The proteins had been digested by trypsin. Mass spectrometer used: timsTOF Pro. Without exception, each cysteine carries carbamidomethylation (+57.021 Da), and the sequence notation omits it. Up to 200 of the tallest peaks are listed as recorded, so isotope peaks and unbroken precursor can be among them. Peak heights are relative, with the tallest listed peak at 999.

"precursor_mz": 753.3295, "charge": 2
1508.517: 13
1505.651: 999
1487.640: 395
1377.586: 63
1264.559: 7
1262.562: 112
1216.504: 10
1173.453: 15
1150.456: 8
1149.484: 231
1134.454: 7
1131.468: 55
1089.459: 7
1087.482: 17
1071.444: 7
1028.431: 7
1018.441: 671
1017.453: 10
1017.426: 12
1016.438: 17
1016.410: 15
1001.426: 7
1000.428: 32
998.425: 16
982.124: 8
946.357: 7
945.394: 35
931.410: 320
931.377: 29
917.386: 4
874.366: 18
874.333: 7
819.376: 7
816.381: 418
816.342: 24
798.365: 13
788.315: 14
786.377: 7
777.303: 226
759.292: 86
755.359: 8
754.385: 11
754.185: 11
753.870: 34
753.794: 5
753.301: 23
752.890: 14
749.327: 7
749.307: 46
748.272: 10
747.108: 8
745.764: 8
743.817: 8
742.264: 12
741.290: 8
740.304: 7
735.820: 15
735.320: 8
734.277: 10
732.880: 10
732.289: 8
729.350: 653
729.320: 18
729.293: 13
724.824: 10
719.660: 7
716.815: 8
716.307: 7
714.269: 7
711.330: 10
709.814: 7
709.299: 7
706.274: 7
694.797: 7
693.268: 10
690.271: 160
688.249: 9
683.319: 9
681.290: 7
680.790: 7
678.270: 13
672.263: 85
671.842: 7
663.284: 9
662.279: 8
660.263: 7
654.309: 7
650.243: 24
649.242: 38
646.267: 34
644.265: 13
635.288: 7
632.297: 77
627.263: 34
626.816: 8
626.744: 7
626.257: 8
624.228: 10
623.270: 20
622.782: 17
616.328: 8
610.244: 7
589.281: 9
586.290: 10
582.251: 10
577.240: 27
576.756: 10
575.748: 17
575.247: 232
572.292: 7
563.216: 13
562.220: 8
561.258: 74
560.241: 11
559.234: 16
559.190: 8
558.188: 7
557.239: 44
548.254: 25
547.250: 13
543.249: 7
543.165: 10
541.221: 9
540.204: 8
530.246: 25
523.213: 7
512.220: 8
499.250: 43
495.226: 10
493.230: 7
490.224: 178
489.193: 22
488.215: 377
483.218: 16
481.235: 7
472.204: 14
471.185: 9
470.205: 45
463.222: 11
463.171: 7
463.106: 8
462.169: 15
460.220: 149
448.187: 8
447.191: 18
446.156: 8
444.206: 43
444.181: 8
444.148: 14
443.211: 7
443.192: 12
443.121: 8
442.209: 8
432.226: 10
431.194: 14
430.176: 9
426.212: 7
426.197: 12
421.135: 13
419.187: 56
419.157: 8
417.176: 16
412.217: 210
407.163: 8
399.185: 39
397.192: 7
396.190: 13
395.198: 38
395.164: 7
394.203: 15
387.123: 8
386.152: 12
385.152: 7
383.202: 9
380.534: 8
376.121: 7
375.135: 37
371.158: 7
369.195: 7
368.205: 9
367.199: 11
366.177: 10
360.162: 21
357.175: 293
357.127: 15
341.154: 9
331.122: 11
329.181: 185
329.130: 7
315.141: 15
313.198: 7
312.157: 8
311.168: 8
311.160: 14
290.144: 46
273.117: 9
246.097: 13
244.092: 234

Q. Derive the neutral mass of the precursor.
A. By the relation M = (m/z − 1.00728) × 2, M is 1504.644 Da.

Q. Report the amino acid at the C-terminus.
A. Arginine [R].

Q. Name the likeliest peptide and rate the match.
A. GADLMSDSPAAAEDR - 0.99

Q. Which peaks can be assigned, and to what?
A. b3 = 244.092 | y2-NH3 = 273.117 | y2 = 290.144 | int(PAAA) = 311.168 | a4 = 329.181 | b4 = 357.175 | y3 = 419.187 | int(MSDS) = 421.135 | int(ADLM) = 431.194 | int(DLMS) = 447.191 | a5 = 460.220 | b5-H2O = 470.205 | b5 = 488.215 | y4 = 490.224 | y5-H2O = 543.249 | a6 = 547.250 | b6-H2O = 557.239 | y5 = 561.258 | b6 = 575.247 | y12-H2O^2 = 622.782 | y12-NH3^2 = 623.270 | y6 = 632.297 | a7 = 662.279 | b7-H2O = 672.263 | y13-NH3^2 = 680.790 | y13-NH3^2+i = 681.290 | b7 = 690.271 | y7-H2O = 711.330 | y14-NH3^2 = 716.307 | y14-NH3^2+i = 716.815 | y14^2 = 724.824 | y7 = 729.350 | a8 = 749.307 | b8-H2O = 759.292 | b8 = 777.303 | y8-H2O = 798.365 | y8 = 816.381 | b9 = 874.366 | y9 = 931.410 | b10 = 945.394 | b11-H2O = 998.425 | y10-H2O = 1000.428 | y10-H2O+i = 1001.426 | b11 = 1016.438 | y10 = 1018.441 | b12 = 1087.482 | y11-H2O = 1131.468 | y11 = 1149.484 | b13 = 1216.504 | y12 = 1262.562 | y13 = 1377.586 | p = 1505.651

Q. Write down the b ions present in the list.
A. b3, b4, b5, b6, b7, b8, b9, b10, b11, b12 and b13.

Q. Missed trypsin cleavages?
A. There are none.

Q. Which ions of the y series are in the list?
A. y2, y3, y4, y5, y6, y7, y8, y9, y10, y11, y12, y13 and y14.